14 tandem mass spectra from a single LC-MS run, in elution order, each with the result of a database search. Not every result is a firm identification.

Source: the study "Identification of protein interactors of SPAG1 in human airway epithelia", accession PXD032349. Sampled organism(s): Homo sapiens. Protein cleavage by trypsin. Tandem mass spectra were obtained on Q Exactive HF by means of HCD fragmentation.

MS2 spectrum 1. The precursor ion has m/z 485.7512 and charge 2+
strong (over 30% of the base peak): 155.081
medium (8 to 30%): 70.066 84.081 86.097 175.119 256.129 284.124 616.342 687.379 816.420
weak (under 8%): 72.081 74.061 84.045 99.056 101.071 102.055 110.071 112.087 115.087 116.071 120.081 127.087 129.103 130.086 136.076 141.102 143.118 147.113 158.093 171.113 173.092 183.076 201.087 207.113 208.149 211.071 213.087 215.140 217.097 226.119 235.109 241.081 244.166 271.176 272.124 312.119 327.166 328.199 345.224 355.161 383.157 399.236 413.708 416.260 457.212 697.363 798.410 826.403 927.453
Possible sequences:
1) (+26)-QEAADAALR [very likely]
Bonds covered: 4 of 8
Peak labels:
84.045	Imm-E-H2O
86.097	Imm-L/I
101.071	Imm-Q
102.055	Imm-E
112.087	Imm-R-NH3
127.087	a(1)
155.081	b(1)
158.093	y(1)-NH3
173.092	internal EA-CO
175.119	y(1)
183.076	internal EA-H2O
201.087	internal EA
256.129	a(2)
271.176	y(2)-NH3
272.124	internal EAA
284.124	b(2)
327.166	a(3)
355.161	b(3)
616.342	y(6)
687.379	y(7)
798.410	y(8)-H2O
816.420	y(8)

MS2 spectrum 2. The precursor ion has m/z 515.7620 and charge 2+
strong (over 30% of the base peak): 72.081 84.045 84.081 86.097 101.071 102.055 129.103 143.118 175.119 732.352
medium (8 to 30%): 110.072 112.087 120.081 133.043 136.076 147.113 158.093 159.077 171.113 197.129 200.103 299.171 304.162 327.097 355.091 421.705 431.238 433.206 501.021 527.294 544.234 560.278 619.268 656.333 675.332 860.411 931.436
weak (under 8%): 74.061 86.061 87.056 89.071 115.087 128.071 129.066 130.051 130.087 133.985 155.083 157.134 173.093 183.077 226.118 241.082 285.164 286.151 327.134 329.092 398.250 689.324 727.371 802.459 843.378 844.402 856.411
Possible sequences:
1) VAQLE(cam)EER [likely]
Peak labels:
72.081	Imm-V
84.045	Imm-E-H2O
86.097	Imm-L/I
101.071	Imm-Q
102.055	Imm-E
112.087	Imm-R-NH3
143.118	a(2)
158.093	y(1)-NH3
171.113	b(2)
175.119	y(1)
200.103	internal AQ
286.151	y(2)-H2O
299.171	b(3)
304.162	y(2)
421.705	y(6)-H2O++
433.206	y(3)
619.268	y(4)
727.371	b(6)
732.352	y(5)
843.378	y(6)-NH3
856.411	b(7)
860.411	y(6)

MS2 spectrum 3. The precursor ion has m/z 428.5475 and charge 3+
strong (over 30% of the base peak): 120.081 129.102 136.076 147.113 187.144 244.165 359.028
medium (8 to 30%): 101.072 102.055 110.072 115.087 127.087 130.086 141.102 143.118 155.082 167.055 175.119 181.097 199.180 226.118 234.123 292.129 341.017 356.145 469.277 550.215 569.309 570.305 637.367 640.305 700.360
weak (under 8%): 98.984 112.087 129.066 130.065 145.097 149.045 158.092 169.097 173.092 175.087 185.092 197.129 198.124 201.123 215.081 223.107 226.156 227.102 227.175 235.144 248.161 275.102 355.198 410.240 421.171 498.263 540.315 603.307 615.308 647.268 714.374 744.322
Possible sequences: not identified

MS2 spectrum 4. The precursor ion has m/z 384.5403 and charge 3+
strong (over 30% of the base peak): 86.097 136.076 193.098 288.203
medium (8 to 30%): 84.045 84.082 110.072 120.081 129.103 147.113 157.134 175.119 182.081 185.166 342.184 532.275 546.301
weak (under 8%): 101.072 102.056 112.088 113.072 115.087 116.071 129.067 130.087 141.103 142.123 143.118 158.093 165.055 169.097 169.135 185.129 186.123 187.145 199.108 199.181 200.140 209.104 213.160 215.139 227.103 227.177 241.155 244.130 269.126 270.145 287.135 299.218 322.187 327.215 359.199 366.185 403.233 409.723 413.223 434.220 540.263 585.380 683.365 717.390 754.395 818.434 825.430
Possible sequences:
1) GYLTK(cam)EDLR [likely]
Peak labels:
84.045	Imm-E-H2O
86.097	Imm-L/I
102.056	Imm-E
112.088	Imm-R-NH3
136.076	Imm-Y
158.093	y(1)-NH3
175.119	y(1)
187.145	internal LT-CO
193.098	a(2)
215.139	internal LT
288.203	y(2)
359.199	y(5)++
403.233	y(3)
409.723	y(6)++
532.275	y(4)
717.390	y(5)
818.434	y(6)

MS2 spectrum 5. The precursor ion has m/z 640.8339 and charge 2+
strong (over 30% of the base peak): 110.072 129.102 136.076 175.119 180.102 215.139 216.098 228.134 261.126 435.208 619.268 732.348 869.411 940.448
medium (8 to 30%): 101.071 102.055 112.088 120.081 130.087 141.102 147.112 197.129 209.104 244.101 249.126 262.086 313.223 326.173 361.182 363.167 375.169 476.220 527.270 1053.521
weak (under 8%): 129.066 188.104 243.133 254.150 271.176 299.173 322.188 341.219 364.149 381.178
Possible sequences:
1) AGVLAHLEEE(cam)R [likely]
Peak labels:
101.071	a(2)
102.055	Imm-E
110.072	Imm-H
112.088	Imm-R-NH3
129.066	b(2)
175.119	y(1)
209.104	internal AH
215.139	internal LE-CO
228.134	b(3)
243.133	internal LE
313.223	a(4)
322.188	internal LAH
341.219	b(4)
361.182	y(2)
435.208	y(6)++
527.270	y(8)++
619.268	y(4)
732.348	y(5)
869.411	y(6)
940.448	y(7)

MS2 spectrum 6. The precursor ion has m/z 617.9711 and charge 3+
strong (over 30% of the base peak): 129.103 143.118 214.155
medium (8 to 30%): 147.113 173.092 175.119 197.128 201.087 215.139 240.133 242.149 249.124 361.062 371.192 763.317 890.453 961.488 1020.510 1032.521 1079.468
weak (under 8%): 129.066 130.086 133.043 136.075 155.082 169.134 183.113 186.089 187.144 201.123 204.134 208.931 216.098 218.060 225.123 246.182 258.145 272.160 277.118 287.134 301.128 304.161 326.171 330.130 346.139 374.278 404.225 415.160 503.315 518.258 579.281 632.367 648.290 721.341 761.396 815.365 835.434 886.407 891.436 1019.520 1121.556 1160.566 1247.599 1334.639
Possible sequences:
1) (cam)-LAEFSSQAAEEEEKVK [likely]
Peak labels:
129.103	y(1)-H2O
130.086	y(1)-NH3
143.118	a(1)
147.113	y(1)
173.092	internal AE-CO
201.087	internal AE
214.155	a(2)
216.098	internal SQ
240.133	internal EK-H2O
242.149	b(2)
246.182	y(2)
249.124	internal EF-CO
258.145	internal EK
277.118	internal EF
287.134	internal SQA
330.130	internal AEE
371.192	b(3)
374.278	y(3)
503.315	y(4)
518.258	b(4)
632.367	y(5)
761.396	y(6)
890.453	y(7)
891.436	b(8)
961.488	y(8)
1032.521	y(9)
1160.566	y(10)
1247.599	y(11)
1334.639	y(12)

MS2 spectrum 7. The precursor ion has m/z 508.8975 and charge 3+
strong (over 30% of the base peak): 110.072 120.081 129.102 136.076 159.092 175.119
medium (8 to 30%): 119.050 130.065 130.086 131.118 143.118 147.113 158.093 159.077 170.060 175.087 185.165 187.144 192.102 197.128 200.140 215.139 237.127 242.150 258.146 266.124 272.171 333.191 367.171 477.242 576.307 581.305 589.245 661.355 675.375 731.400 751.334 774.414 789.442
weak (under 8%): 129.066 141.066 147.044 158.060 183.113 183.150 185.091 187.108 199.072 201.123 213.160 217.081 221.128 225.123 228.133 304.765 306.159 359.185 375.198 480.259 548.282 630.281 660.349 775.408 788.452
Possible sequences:
1) (cam)-AHTM(ox)TDDVTFWK [toss-up]
2) AH(cam)TM(ox)TDDVTFWK [toss-up]
The fragments leave the site open.
Peak labels (top candidate):
110.072	Imm-H
120.081	Imm-F
129.066	b(1)
129.102	y(1)-H2O
130.086	y(1)-NH3
147.113	y(1)
159.092	Imm-W
175.087	b(3)-H2O++
266.124	b(2)
333.191	y(2)
367.171	b(3)
480.259	y(3)
581.305	y(4)
630.281	y(10)++

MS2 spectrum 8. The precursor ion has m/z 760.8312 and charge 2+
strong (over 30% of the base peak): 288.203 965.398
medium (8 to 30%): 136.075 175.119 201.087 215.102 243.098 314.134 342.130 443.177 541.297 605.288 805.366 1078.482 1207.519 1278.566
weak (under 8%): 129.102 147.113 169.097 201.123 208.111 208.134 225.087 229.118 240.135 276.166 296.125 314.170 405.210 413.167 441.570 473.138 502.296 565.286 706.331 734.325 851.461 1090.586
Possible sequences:
1) (ac)-AEAELC(cam)AEAEETR [very likely]
Bonds covered: 10 of 12
Peak labels:
175.119	y(1)
201.087	internal EA
215.102	a(2)
225.087	b(2)-H2O
243.098	b(2)
276.166	y(2)
296.125	b(3)-H2O
314.134	b(3)
314.170	internal AEL
405.210	y(3)
443.177	b(4)
605.288	y(5)
734.325	y(6)
805.366	y(7)
965.398	y(8)
1078.482	y(9)
1207.519	y(10)
1278.566	y(11)

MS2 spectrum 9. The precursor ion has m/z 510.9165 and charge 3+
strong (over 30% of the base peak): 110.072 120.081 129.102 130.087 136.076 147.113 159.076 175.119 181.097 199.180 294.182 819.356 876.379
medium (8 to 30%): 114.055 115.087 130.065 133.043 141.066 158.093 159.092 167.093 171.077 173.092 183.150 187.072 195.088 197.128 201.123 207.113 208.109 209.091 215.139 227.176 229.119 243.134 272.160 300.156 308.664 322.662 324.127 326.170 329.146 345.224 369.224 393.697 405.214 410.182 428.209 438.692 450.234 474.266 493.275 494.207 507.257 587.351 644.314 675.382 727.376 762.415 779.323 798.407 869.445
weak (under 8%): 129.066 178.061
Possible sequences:
1) ADLLLEPC(cam)SH(cam)YR [long shot]
Peak labels:
110.072	Imm-H
133.043	Imm-C(cam)
136.076	Imm-Y
158.093	y(1)-NH3
159.076	a(2)
175.119	y(1)
187.072	b(2)
272.160	a(3)
300.156	b(3)
438.692	y(6)++
494.207	y(7)-H2O++
779.323	y(5)
876.379	y(6)

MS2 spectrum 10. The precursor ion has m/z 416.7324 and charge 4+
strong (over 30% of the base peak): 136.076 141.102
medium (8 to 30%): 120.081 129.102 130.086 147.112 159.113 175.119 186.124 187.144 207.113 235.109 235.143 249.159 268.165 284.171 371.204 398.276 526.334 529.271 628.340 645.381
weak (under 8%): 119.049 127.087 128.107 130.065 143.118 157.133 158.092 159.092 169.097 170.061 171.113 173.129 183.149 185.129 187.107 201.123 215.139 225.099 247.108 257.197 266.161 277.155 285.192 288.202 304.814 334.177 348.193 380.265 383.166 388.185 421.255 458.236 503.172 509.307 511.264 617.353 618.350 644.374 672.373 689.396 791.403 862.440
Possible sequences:
1) (cam)-KVIQYLAYVASSHK [very likely]
2) K(cam)VIQYLAYVASSHK [long shot]
The fragments leave the site open.
Bonds covered: 13 of 13
Peak labels (top candidate):
129.102	y(1)-H2O
130.086	y(1)-NH3
136.076	Imm-Y
143.118	internal VA-CO
147.112	y(1)
157.133	internal LA-CO
171.113	internal VA
185.129	internal LA
186.124	b(1)
207.113	internal AY-CO
225.099	internal SH
235.109	internal AY
249.159	internal YL-CO
257.197	a(2)
266.161	y(2)-H2O
268.165	b(2)-NH3
277.155	internal YL
284.171	y(2)
285.192	b(2)
334.177	internal AYV
348.193	internal YLA
371.204	y(3)
380.265	b(3)-H2O
383.166	internal ASSH
398.276	b(3)
458.236	y(4)
509.307	b(4)-NH3
511.264	y(5)-H2O
526.334	b(4)
529.271	y(5)
628.340	y(6)
672.373	b(5)-NH3
689.396	b(5)
791.403	y(7)
862.440	y(8)

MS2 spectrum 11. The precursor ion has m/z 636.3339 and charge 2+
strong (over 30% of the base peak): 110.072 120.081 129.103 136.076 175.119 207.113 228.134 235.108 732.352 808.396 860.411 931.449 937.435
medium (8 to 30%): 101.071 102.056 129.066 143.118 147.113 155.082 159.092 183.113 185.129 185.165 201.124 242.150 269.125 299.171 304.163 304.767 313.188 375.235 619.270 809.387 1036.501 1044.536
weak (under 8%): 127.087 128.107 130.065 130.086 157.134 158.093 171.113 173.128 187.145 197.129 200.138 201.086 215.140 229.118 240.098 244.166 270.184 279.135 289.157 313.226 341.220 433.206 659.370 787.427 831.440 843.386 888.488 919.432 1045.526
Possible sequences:
1) AGVLAQLE(cam)EER [likely]
Peak labels:
101.071	a(2)
102.056	Imm-E
129.066	b(2)
158.093	y(1)-NH3
175.119	y(1)
200.138	a(3)
228.134	b(3)
270.184	internal GVL
304.163	y(2)
313.188	internal LAQ
313.226	a(4)
341.220	b(4)
433.206	y(3)
619.270	y(4)
732.352	y(5)
843.386	y(6)-NH3
860.411	y(6)
931.449	y(7)
1044.536	y(8)

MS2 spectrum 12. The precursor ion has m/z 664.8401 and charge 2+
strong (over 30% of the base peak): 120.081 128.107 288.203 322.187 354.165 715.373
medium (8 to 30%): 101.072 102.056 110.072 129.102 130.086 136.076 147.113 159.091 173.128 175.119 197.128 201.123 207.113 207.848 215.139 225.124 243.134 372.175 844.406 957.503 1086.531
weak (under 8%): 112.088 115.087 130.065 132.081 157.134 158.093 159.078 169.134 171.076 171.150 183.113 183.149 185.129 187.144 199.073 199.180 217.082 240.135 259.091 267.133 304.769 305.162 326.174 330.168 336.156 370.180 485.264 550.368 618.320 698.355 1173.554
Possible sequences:
1) (ac)-LSELEPGTGDLR [very likely]
Bonds covered: 7 of 11
Peak labels:
102.056	Imm-E
112.088	Imm-R-NH3
128.107	a(1)
158.093	y(1)-NH3
175.119	y(1)
199.073	internal SE-H2O
215.139	a(2)
217.082	internal SE
225.124	b(2)-H2O
243.134	b(2)
288.203	y(2)
330.168	internal SEL
354.165	b(3)-H2O
372.175	b(3)
485.264	b(4)
618.320	y(6)
698.355	y(7)-NH3
715.373	y(7)
844.406	y(8)
957.503	y(9)
1086.531	y(10)

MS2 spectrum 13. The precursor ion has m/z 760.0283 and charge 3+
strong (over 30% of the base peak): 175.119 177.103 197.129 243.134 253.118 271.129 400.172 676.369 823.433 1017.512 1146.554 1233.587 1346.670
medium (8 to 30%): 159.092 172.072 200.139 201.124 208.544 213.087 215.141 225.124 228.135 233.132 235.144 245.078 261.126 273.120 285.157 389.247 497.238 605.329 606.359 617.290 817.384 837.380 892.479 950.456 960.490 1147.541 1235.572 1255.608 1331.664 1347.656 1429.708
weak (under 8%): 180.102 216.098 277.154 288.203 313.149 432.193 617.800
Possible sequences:
1) (ac)-LDETGNLM(ox)ISEGHFASETIR [very likely]
Bonds covered: 13 of 19
Peak labels:
172.072	internal GN
175.119	y(1)
197.129	internal TI-H2O
200.139	internal NL-CO
201.124	internal IS
215.141	internal TI
228.135	internal NL
233.132	internal LM(ox)-CO
243.134	a(2)
245.078	internal DE
253.118	b(2)-H2O
261.126	internal LM(ox)
271.129	b(2)
273.120	internal TGN
285.157	internal GNL
288.203	y(2)
389.247	y(3)
400.172	b(3)
432.193	internal GNLM(ox)
605.329	y(5)
676.369	y(6)
823.433	y(7)
837.380	b(15)++
960.490	y(8)
1017.512	y(9)
1146.554	y(10)
1233.587	y(11)
1346.670	y(12)
1429.708	y(13)-CH4SO

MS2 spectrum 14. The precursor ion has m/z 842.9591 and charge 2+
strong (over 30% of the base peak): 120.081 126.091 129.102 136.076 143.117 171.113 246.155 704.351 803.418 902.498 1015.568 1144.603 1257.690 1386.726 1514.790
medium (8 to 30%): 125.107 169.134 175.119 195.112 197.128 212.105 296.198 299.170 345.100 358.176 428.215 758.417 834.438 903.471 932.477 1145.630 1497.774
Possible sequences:
1) (ac)-KQELELVVSELEAR [very likely]
Bonds covered: 10 of 13
Peak labels:
143.117	a(1)
171.113	b(1)
175.119	y(1)
246.155	y(2)
299.170	b(2)
358.176	y(3)-NH3
428.215	b(3)
704.351	y(6)
803.418	y(7)
834.438	prec-NH3++
902.498	y(8)
1015.568	y(9)
1144.603	y(10)
1257.690	y(11)
1386.726	y(12)
1497.774	y(13)-NH3
1514.790	y(13)